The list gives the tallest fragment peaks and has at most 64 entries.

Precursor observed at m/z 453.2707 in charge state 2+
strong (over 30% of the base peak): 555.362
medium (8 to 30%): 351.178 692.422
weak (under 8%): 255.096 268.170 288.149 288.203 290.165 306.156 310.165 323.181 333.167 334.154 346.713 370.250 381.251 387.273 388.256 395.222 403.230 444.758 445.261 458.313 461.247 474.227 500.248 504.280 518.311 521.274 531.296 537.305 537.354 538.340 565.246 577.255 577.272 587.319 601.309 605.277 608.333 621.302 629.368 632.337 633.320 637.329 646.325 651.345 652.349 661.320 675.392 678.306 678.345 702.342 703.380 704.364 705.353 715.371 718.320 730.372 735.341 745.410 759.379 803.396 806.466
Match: VNHPAVLR
How sure: 0.99
Elemental formula: C40H68N14O10 | Error: +2.8 ppm | Cleavages seen: 6 of 7 | From protein: Deoxyribose-phosphate aldolase (DERA, Q9Y315) | Position in protein: 20-27 | Organism: Homo sapiens | Precursor neutral mass: 904.527 Da | Order taken from the database: L7-R8
Ion assignments:
| m/z | ion |
|---|---|
| 288.20 | y2 |
| 387.27 | y3 |
| 458.31 | y4 |
| 555.36 | y5 |
| 692.42 | y6 |
| 346.71 | y6 2+ |
| 806.47 | y7 |
| 351.18 | b3 |
| 370.25 | y3-NH3 |
| 538.34 | y5-NH3 |
| 675.39 | y6-NH3 |
| 395.22 | y7-NH3 2+ |
| 333.17 | b3-H2O |
| 334.15 | b3-NH3 |
| 601.31 | b6-NH3 |
| 323.18 | a3 |
| 444.76 | parent-NH3 2+ |
| 306.16 | int(HPA) |
| 381.25 | int(PAVL) |

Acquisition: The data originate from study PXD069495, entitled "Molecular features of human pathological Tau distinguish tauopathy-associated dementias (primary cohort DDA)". Material from Homo sapiens was analysed. Sample conditions: material: cerebral cortex; clinical group: Alzheimer disease; extract: sarkosyl-insoluble fraction. Cleavage enzyme: trypsin. The measurements were made on timsTOF Pro.